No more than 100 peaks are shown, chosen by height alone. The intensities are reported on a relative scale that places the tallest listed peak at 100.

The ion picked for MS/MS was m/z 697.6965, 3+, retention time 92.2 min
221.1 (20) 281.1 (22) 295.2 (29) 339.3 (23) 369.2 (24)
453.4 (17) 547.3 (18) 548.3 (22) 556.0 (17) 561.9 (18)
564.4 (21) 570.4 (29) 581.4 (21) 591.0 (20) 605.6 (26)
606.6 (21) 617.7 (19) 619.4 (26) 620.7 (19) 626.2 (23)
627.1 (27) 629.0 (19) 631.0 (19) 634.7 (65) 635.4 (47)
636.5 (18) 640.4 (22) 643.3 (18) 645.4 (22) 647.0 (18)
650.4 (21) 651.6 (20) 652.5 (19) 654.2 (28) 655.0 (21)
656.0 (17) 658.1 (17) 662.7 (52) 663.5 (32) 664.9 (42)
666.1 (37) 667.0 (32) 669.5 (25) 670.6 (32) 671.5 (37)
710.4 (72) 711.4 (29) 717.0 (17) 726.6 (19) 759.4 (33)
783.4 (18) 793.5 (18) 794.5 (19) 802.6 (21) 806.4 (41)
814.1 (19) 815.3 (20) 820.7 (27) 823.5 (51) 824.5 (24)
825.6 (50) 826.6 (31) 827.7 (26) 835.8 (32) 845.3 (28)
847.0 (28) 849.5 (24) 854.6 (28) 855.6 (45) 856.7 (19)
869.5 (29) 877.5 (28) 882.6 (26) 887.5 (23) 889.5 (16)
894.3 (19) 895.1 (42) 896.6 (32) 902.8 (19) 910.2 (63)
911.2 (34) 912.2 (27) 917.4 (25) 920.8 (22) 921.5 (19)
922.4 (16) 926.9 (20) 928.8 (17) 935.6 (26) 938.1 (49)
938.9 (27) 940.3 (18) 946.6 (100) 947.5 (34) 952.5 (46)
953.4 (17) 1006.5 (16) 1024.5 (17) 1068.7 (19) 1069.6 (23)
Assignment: AQAESNK[Label:13C(6)15N(2)]AFLAELEQNSPK[Label:13C(6)15N(2)], 99%
Elemental formula: C77[13C]12H143N21[15N]4O32
Monoisotopic mass: 2090.0615 Da
Precursor error: +3.0 ppm
Bonds covered: 10 of 18
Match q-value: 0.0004
Species: Homo sapiens
Fragment assignments: 339.3 (y3) | 369.2 (b7(2+)) | 453.4 (y4) | 570.4 (b11(2+)) | 581.4 (y5) | 634.7 (b12(2+)) | 710.4 (y6) | 711.4 (y6 M+1) | 823.5 (y7) | 824.5 (y7 M+1) | 920.8 (b17(2+)) | 946.6 (y17(2+)) | 952.5 (y8) | 953.4 (y8 M+1) | 1068.7 (b10)

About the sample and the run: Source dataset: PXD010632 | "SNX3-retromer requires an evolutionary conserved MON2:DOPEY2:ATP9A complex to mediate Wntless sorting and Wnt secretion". The sample is from Homo sapiens. SILAC-labelled (light/medium/heavy) RPE-1 cells lysed in NP40 buffer; GFP nanotrap immunoisolation; pooled beads eluted in LDS buffer; SDS-PAGE separation; LC-MS/MS on LTQ Orbitrap Velos. Sample conditions: strain: RPE-1; material: cell lysate; extract: GFP nanotrap immunoprecipitation; silac channels: GFP (light), GFP-SNX3 (medium), GFP-SNX12 (heavy). Digestion was done with trypsin. Instrument: LTQ Orbitrap Velos, CID. Fragments were measured at unit resolution, so match them within 0.5 m/z.